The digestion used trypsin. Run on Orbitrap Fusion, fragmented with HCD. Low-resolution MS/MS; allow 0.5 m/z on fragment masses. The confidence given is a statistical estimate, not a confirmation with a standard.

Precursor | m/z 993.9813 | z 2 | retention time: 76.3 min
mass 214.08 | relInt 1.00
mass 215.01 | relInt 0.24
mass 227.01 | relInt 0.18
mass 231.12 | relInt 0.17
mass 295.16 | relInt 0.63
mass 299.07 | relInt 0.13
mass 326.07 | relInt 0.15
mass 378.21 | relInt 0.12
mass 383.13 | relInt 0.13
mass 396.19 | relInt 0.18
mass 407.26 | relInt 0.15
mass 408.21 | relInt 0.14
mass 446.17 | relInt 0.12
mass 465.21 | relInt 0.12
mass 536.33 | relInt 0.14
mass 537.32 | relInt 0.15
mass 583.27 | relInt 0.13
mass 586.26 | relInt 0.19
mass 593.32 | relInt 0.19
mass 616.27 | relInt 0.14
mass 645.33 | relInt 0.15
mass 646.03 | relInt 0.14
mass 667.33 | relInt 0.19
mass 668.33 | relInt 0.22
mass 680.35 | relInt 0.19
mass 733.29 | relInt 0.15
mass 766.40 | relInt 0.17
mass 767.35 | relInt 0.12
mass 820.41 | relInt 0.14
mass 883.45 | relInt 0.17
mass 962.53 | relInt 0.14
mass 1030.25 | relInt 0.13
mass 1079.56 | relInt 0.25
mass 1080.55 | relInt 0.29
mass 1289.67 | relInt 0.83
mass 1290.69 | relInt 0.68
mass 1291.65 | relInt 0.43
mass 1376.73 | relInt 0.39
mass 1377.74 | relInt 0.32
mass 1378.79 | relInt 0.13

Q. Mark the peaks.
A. {"407.26": "y3 +FLK", "536.33": "y4 +E", "667.33": "y5 +M", "766.40": "y6 +V", "1079.56": "y9 +SPE", "1289.67": "y11 +PL", "645.33": "y11^2", "1376.73": "y12 +S", "295.16": "b2 +FM(+15.99)", "396.19": "b3 +T", "378.21": "b3-H2O", "465.21": "b4-H2O", "593.32": "b6-H2O", "680.35": "b7-H2O", "583.27": "a6", "1290.69": "y11+i", "1377.74": "y12+i"}

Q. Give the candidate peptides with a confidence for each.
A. FM(+15.99)TSGASPLSPEVMEFLK
Probability correct: 0.99

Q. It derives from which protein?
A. Long chain acyl-CoA synthetase 6, peroxisomal (LACS6, Q8LPS1), residues 420 to 437; the same sequence is also encoded elsewhere (other genes: 1).

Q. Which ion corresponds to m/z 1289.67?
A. That peak, m/z 1289.67, is y11: the last 11 residues (PLSPEVMEFLK), charge 1+.

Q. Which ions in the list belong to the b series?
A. b2 and b3.